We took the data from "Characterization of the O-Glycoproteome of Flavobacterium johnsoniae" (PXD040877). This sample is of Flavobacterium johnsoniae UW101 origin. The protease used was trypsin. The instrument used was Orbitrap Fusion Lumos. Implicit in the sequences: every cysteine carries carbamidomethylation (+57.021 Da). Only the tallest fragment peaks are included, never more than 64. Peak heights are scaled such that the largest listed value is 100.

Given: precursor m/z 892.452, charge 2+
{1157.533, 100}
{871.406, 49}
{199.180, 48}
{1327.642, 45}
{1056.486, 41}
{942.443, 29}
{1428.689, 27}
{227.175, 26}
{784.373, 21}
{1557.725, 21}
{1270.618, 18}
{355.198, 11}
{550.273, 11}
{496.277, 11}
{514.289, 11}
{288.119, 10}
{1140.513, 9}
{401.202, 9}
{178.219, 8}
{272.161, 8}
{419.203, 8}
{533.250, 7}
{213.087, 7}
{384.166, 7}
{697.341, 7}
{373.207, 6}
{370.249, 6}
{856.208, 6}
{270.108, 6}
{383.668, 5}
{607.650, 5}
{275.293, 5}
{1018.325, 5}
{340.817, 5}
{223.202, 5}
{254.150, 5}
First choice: LIETGITNASSFNW[Trp->Kynurenin]AR
Conf.: 85%
Other contenders: something unlisted (15%)
Modifications: oxidation to kynurenine on W14
Calculated monoisotopic mass: 1782.8901 Da
Explained intensity: 88%
Bond coverage: 11 of 15
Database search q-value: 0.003
Order taken from the database: N13-R16
Explained peaks: {"a2": 199.180, "b2": 227.175, "internal TGI-H2O": 254.150, "internal ETG-H2O": 270.108, "internal TGI": 272.161, "internal ETG": 288.119, "internal TGIT": 373.207, "internal IETG": 401.202, "y3-NH3": 419.203, "b5-H2O": 496.277, "b5": 514.289, "y4-NH3": 533.250, "y4": 550.273, "y5": 697.341, "y6": 784.373, "y7": 871.406, "y8": 942.443, "y9": 1056.486, "y10-NH3": 1140.513, "y10": 1157.533, "y11": 1270.618, "y12": 1327.642, "y13": 1428.689, "y14": 1557.725}